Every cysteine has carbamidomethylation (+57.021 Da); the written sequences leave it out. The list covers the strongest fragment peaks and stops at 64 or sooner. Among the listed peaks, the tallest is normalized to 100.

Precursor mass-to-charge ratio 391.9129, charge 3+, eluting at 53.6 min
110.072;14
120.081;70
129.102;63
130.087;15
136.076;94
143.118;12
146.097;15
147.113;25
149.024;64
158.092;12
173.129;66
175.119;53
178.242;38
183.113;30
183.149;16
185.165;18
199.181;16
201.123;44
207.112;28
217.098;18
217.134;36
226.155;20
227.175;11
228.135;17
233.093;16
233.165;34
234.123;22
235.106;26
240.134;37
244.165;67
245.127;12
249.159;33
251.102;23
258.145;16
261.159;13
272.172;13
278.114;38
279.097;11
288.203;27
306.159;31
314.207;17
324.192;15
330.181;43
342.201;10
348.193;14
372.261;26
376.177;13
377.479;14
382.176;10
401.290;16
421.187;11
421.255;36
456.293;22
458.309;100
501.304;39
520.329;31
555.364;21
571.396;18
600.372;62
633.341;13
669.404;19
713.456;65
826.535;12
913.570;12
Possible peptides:
1. IFSLLVEKPK, confident, 99%
Elemental formula: C57H96N12O14 | Precursor error: -0.0 ppm | Explained intensity: 34% | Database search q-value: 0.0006 | Neutral mass: 1172.717 Da
Peaks accounted for: 147.113 [y(1)], 244.165 [y(2)], 372.261 [y(3)], 501.304 [y(4)], 600.372 [y(5)], 713.456 [y(6)], 826.535 [y(7)], 913.570 [y(8)], 261.159 [b(2)], 348.193 [b(3)], 129.102 [y(1)-H2O], 130.087 [y(1)-NH3], 226.155 [y(2)-H2O], 330.181 [b(3)-H2O], 233.165 [a(2)], 314.207 [SLL internal], 324.192 [LVE-H2O internal], 342.201 [LVE internal], 120.081 [immonium F]

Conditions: The sample was sourced from Moorella thermoacetica ATCC 39073. Recorded for this sample: strain: ATCC 39073. Peptides were produced with trypsin as the protease. MS/MS on Orbitrap Fusion Lumos, fragmentation by HCD.